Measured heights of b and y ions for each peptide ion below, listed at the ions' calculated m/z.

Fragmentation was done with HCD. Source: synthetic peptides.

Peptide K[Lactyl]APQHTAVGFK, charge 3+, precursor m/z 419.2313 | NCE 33
(147.113; 86) (y1)|(272.160; 44) (b2)|(294.181; 32) (y2)|(317.669; 6) (b5 2+)|(351.203; 84) (y3)
(368.193; 14) (b6 2+)|(369.213; 9) (b3)|(380.211; 25) (y7 2+)|(450.271; 45) (y4)|(492.767; 48) (y9 2+)
(497.272; 11) (b4)|(521.308; 58) (y5)|(528.285; 9) (y10 2+)|(622.356; 83) (y6)|(634.331; 15) (b5)
(735.378; 6) (b6)|(759.415; 100) (y7)|(806.416; 5) (b7)|(887.473; 19) (y8)|(962.505; 5) (b9)

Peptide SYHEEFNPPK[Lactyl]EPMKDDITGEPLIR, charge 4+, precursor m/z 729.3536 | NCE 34
(175.119; 29) (y1)|(249.674; 22) (y4 2+)|(259.106; 2) (b4 2+)|(288.203; 7) (y2)|(388.162; 29) (b3)
(393.229; 3) (y7 2+)|(397.161; 2) (b6 2+)|(401.287; 11) (y3)|(454.183; 5) (b7 2+)|(498.340; 100) (y4)
(502.709; 3) (b8 2+)|(517.204; 25) (b4)|(551.235; 2) (b9 2+)|(627.382; 9) (y5)|(628.846; 6) (y11 2+)
(637.668; 4) (y16 3+)|(646.247; 35) (b5)|(670.019; 20) (y17 3+)|(684.404; 71) (y6)|(694.366; 4) (y12 2+)
(742.893; 24) (y13 2+)|(785.452; 87) (y7)|(793.315; 28) (b6)|(807.414; 3) (y14 2+)|(898.536; 16) (y8)
(907.358; 63) (b7)|(907.472; 6) (y15 2+)|(955.998; 34) (y16 2+)|(1004.411; 5) (b8)|(1004.525; 19) (y17 2+)
(1008.936; 7) (b16 2+)|(1013.563; 15) (y9)|(1128.589; 24) (y10)|(1144.512; 4) (b19 2+)|(1256.684; 7) (y11)
(1387.725; 3) (y12)|(1430.622; 4) (b11)|(1484.778; 22) (y13)|(1613.820; 3) (y14)|(1658.716; 2) (b13)

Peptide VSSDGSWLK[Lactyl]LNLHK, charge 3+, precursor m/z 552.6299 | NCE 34
(147.113; 32) (y1)|(187.108; 34) (b2)|(274.140; 4) (b3)|(284.172; 35) (y2)|(397.256; 10) (y3)
(511.299; 41) (y4)|(562.335; 11) (y8 2+)|(605.851; 9) (y9 2+)|(624.383; 57) (y5)|(634.362; 15) (y10 2+)
(691.875; 5) (y11 2+)|(778.907; 12) (y13 2+)|(824.499; 100) (y6)|(937.583; 72) (y7)|(1123.662; 32) (y8)
(1210.694; 7) (y9)|(1267.716; 13) (y10)|(1382.743; 7) (y11)